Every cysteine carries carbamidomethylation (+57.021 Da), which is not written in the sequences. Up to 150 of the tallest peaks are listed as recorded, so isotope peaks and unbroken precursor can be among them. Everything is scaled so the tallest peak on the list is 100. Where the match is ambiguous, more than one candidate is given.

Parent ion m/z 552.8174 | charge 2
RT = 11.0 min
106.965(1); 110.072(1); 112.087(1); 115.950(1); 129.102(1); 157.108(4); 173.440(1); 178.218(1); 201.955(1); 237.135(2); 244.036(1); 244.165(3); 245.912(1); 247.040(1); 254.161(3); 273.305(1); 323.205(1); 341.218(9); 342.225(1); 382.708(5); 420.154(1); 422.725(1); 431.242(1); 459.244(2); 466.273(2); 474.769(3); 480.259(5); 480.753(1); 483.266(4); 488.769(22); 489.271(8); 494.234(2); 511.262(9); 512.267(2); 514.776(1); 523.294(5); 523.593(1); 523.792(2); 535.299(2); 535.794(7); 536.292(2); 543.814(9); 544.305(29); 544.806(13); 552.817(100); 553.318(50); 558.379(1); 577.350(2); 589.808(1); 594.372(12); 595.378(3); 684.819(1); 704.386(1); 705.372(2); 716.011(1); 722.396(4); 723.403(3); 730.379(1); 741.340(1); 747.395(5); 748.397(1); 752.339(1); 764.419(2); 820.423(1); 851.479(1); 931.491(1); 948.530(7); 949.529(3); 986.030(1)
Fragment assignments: 244.165 y2, 341.218 y3, 594.372 y5, 851.479 y7, 948.530 y8, 474.769 y8(2+), 254.161 b2, 511.262 b4, 764.419 b6, 382.708 b6(2+), 431.242 b7(2+), 129.102 y1-H2O, 323.205 y3-H2O, 577.350 y5-NH3, 931.491 y8-NH3, 237.135 b2-NH3, 494.234 b4-NH3, 747.395 b6-NH3, 422.725 b7-NH3(2+), 483.266 a4, 543.814 parent-H2O(2+), 544.305 parent-NH3(2+), 552.817 parent(2+), 480.259 int. EPRP, 705.372 int. PQEPRP, 112.087 imm R-NH3, 512.267 b4 isotope, 544.806 parent-NH3(2+) isotope, 553.318 parent(2+) isotope, 595.378 y5 isotope, 748.397 b6-NH3 isotope, 949.529 y8 isotope
First choice: RPQEPRPPK
Confidence in the match: 0.98
Competing matches: n/a
Mods: none | Calculated monoisotopic mass: 1103.6200 Da | Precursor error: +0.2 ppm | Neutral mass: 1103.620 Da | Stretches of unproven order: Q3-E4, P5-R6, P8-K9

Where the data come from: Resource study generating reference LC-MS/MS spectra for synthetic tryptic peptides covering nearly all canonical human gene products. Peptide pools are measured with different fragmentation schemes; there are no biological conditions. Sample details: run type: standard. These are HCD spectra. These are synthetic peptides, not a digest.